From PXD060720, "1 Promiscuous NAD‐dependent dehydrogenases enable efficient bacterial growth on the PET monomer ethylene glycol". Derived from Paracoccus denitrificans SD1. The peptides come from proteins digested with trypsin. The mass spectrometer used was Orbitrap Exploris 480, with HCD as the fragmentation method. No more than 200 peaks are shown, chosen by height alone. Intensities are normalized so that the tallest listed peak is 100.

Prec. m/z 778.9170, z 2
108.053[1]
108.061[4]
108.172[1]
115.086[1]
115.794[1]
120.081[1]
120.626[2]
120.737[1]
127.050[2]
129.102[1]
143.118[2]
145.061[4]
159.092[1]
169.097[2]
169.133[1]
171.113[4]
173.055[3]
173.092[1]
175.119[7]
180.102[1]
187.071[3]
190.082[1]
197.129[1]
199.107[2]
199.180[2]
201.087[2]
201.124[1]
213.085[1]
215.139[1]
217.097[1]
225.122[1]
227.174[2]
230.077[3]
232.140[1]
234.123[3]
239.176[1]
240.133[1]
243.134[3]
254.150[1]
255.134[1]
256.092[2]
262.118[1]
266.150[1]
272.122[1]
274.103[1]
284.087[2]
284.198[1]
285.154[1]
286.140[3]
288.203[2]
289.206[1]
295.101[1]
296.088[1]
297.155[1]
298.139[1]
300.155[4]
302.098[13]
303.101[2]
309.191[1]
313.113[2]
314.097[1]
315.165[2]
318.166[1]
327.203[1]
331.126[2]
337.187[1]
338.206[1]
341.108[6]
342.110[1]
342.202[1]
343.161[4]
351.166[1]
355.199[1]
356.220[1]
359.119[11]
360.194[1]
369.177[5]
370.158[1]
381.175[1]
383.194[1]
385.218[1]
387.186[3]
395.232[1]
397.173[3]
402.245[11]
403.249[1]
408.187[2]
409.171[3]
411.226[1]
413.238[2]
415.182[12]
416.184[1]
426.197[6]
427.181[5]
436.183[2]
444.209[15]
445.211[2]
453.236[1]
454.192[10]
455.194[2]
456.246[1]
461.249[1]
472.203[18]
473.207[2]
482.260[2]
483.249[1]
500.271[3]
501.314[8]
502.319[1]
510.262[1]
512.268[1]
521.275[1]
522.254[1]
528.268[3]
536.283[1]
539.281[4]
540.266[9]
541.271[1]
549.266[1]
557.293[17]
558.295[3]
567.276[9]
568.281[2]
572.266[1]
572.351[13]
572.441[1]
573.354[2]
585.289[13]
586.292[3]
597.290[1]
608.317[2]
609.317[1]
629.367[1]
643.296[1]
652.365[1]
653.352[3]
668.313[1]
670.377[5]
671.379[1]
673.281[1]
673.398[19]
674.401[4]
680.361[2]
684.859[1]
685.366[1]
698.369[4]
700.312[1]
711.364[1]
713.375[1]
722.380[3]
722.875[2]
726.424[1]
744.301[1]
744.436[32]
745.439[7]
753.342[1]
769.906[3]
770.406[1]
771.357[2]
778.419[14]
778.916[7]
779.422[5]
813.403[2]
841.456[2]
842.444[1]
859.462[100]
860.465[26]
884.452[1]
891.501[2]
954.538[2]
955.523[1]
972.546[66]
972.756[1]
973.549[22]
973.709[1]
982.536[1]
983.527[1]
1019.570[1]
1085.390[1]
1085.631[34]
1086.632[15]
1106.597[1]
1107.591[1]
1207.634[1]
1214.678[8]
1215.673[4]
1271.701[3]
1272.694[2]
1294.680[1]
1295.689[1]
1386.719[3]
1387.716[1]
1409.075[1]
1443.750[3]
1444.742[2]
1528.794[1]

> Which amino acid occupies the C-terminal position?
R, arginine.

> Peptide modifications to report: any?
Yes, the peptide is modified: deamidation on N3.

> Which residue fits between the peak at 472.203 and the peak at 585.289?
For a gap of 113.086, the match is leucine or isoleucine (L/I), with residue mass 113.084.

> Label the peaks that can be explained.
a2	143.118
GN(+0.98)-CO internal	145.061
b2	171.113
GN(+0.98) internal	173.055
AT internal	173.092
y1	175.119
GE internal	187.071
LI-CO internal	199.180
EL-CO internal	215.139
EL-H2O internal	225.122
LI internal	227.174
GN(+0.98)G internal	230.077
EL internal	243.134
N(+0.98)GE-H2O internal	284.087
AVN internal	285.154
b3	286.140
y2	288.203
y2 isotope	289.206
GEL internal	300.155
N(+0.98)GE internal	302.098
N(+0.98)GE internal isotope	303.101
a4	315.165
VNI internal	327.203
ELI-H2O internal	338.206
LID internal	342.202
b4	343.161
ELI internal	356.220
GN(+0.98)GE internal	359.119
y3-NH3	385.218
y3	402.245
y3 isotope	403.249
GELI internal	413.238
N(+0.98)GEL internal	415.182
N(+0.98)GEL internal isotope	416.184
a5	444.209
a5 isotope	445.211
b5-H2O	454.192
b5-H2O isotope	455.194
b5	472.203
b5 isotope	473.207
y4	501.314
y4 isotope	502.319
a6	557.293
a6 isotope	558.295
b6-H2O	567.276
b6-H2O isotope	568.281
y5	572.351
y5 isotope	573.354
b6	585.289
b6 isotope	586.292
a7	670.377
a7 isotope	671.379
y6	673.398
y6 isotope	674.401
b7-H2O	680.361
y13-H2O^2+	684.859
b7	698.369
y14-H2O^2+	713.375
y14^2+	722.380
y14^2+ isotope	722.875
y7-H2O	726.424
y7	744.436
y7 isotope	745.439
parent-H2O^2+	769.906
parent-H2O^2+ isotope	770.406
parent^2+	778.916
parent^2+ isotope	779.422
b8	813.403
y8-H2O	841.456
y8-NH3	842.444
y8	859.462
y8 isotope	860.465
y9-H2O	954.538
y9-NH3	955.523
y9	972.546
y9 isotope	973.549
y10	1085.631
y10 isotope	1086.632
y11	1214.678
y11 isotope	1215.673
y12	1271.701
y12 isotope	1272.694
y13	1386.719
y13 isotope	1387.716
y14	1443.750
y14 isotope	1444.742

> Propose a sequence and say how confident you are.
LGN(+0.98)GELIDATAVNIR [99%]

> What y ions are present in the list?
y1, y2, y3, y4, y5, y6, y7, y8, y9, y10, y11, y12, y13 and y14.

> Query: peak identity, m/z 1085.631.
Identity of m/z 1085.631: y10 - the last 10 residues (LIDATAVNIR), charge 1+.